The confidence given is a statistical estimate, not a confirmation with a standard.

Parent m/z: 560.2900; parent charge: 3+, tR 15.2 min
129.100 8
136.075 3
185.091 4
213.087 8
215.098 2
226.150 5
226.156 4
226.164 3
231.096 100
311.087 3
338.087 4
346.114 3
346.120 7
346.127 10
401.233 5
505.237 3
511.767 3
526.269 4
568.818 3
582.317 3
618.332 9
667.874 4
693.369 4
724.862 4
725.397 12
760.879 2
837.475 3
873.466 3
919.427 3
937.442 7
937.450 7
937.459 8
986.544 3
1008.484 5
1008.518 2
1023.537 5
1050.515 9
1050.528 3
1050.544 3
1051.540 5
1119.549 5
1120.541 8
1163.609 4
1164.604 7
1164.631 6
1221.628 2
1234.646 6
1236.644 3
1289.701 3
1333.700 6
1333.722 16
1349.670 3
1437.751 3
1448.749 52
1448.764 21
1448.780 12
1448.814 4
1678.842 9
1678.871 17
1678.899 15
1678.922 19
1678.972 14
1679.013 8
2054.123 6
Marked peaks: 136.08 (imm(Y)); 213.09 (y2-H2O); 215.10 (VD internal); 226.16 (b2); 231.10 (y2); 346.13 (y3); 582.32 (b10^2); 724.86 (b13^2); 919.43 (b8-H2O); 937.44 (b8); 1050.53 (b9); 1163.61 (b10); 1234.65 (b11); 1333.72 (b12); 1448.75 (b13); 1678.84 (p)
Peptide: KPKM(ox)GYTDILAVDPD
P(correct): 99%
Other contenders: -
Formula: C74H119N17O25S; Calculated monoisotopic mass: 1677.8284 Da; Explained intensity: 44%; Bond coverage: 7 of 14; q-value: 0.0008; Protein: Desmocollin-3 (DSC3, Q14574); Protein's organism: Homo sapiens

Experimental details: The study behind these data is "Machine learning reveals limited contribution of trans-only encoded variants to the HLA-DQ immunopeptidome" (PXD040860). Organism(s): Homo sapiens. No protease was used to prepare these peptides. Spectra from TripleTOF 5600.